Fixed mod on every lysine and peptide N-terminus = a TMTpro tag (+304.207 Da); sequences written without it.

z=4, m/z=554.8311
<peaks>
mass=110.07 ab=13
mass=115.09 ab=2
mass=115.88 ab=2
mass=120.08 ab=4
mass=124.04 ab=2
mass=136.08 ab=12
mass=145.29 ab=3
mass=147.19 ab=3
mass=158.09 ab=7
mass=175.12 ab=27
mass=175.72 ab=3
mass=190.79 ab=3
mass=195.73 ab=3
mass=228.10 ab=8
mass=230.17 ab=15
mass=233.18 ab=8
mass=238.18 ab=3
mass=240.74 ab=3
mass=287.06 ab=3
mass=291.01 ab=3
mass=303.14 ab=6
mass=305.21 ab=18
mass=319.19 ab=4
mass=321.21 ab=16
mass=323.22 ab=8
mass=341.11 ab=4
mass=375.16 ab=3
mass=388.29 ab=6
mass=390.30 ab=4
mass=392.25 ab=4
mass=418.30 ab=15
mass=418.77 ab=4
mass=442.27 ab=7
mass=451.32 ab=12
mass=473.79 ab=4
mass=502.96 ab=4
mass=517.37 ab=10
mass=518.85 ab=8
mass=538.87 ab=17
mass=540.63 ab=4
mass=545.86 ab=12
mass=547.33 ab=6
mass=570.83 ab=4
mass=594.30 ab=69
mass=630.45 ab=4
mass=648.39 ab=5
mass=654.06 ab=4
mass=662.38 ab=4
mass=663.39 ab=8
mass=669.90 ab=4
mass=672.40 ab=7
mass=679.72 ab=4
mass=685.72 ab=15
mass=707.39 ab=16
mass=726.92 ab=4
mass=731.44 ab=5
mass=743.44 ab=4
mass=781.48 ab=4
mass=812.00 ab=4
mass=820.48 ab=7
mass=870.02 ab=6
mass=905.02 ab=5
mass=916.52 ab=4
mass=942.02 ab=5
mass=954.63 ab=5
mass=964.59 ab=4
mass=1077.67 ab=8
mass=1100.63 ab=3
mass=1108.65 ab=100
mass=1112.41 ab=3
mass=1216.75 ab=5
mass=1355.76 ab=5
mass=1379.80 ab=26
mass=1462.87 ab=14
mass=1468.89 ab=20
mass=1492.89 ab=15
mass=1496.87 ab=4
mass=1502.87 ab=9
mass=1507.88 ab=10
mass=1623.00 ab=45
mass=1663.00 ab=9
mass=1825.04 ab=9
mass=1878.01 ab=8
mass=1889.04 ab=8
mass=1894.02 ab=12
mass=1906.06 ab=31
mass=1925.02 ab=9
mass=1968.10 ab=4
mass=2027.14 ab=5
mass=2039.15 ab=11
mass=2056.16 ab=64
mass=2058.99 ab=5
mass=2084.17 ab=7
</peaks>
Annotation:
175.12 y1 +R
418.77 y5^2
964.59 y6 +Q
1077.67 y7 +L
1623.00 y11
812.00 y11^2
1825.04 y13 +SD
392.25 b1 +S
594.30 b3 +SD
707.39 b4 +I
820.48 b5 +L
158.09 y1-NH3
473.79 y6-H2O^2
1216.75 y8-NH3
1379.80 y9-NH3
1492.89 y10-NH3
1108.65 precursor^2
136.08 immonium Y
305.21 cleaved tag
Top hit: SSDILYRLQASKAR
Confidence in the match: 0.99
Other candidates: -
Modifications: only the fixed ones | Elemental formula: C85[13C]14H168N24[15N]4O28 | Precursor error: +0.9 ppm | Intensity explained: 41% | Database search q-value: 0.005 | From protein: Acyl-coenzyme A synthetase ACSM2, mitochondrial (Acsm2, Q8K0L3) | Observed mass: 2215.295 Da | Stretches of unproven order: S2-D3, Y6-R7, A10-A13

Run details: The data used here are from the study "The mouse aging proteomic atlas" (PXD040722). organism=Mus musculus. The sample: strain: C57BL/6J; genotype: wild type; mixed in run: ages 6, 15, 24 and 30 months. The digestion used trypsin. Which instrument? Orbitrap Fusion Lumos.